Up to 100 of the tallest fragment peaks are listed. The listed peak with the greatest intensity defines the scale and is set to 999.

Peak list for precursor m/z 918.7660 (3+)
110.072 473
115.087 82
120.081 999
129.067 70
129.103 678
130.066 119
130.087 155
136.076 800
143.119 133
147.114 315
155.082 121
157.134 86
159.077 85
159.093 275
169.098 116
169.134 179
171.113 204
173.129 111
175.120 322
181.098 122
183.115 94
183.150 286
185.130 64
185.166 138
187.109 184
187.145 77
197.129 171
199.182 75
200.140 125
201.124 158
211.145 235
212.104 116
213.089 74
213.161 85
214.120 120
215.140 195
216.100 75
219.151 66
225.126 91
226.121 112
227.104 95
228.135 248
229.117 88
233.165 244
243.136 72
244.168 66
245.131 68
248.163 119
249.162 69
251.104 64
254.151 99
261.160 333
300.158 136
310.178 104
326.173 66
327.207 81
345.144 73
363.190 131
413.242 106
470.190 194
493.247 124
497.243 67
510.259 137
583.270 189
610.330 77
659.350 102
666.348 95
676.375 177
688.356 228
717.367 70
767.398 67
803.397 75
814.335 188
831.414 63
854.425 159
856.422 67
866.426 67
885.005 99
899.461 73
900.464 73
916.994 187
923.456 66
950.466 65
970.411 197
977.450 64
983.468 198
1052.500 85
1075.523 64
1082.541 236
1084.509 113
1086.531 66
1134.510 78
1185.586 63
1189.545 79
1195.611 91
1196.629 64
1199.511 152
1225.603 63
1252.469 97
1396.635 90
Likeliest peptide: NPEEIPWGETGADYIVESTGVFTDK (confidence 0.99)
Modified residues: none
Error: +1.9 ppm
Share of listed intensity explained: 34%
Bonds covered: 12 of 24
Order taken from the database: N1-P2, P6-Y14, G20-V21, T23-D24
Assigned peaks:
147.114	y1 +K
363.190	y3 +TD
510.259	y4 +F
666.348	y6 +GV
767.398	y7 +T
854.425	y8 +S
983.468	y9 +E
1082.541	y10 +V
1195.611	y11 +I
1086.531	y20++
212.104	b2 +NP
470.190	b4 +EE
583.270	b5 +I
129.103	y1-H2O
130.087	y1-NH3
345.144	internal-GETG
120.081	imm F
136.076	imm Y
159.093	imm W

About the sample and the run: For digestion, trypsin was used. Fragmented by HCD.